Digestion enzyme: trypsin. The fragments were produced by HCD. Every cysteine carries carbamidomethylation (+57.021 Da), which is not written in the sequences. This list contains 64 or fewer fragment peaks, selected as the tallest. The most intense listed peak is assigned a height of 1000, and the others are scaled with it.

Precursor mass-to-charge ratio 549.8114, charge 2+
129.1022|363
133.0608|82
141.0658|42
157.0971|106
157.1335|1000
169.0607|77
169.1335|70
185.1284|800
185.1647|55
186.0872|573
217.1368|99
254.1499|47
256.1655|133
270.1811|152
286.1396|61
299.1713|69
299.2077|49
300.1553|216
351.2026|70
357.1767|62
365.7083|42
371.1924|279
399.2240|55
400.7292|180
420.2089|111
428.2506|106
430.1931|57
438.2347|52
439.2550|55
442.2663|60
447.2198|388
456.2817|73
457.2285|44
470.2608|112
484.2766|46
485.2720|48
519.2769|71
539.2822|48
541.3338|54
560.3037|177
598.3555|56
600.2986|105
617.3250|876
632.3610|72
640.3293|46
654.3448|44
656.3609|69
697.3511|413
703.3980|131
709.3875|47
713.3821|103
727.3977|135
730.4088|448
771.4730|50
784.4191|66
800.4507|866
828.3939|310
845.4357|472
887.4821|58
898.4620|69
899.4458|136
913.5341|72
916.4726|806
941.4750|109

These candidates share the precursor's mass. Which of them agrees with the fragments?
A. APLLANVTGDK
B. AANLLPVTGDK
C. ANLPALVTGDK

The answer is ANLPALVTGDK, option C.

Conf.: confident
Peak annotations: y(1)-H2O 129.1022, b(2)-NH3 169.0607, b(2) 186.0872, b(3) 299.1713, y(8)^2 400.7292, y(4) 420.2089, y(5) 519.2769, y(6) 632.3610, y(7) 703.3980, y(8) 800.4507, y(9) 913.5341
Probably co-isolated: ALADLGLKEGN (2+), giving y(1) 133.0608, b(2) 185.1284, b(3) 256.1655, b(4) 371.1924, y(4) 447.2198, b(5) 484.2766, y(5) 560.3037, y(6) 617.3250, y(7) 730.4088, y(8) 845.4357, y(9) 916.4726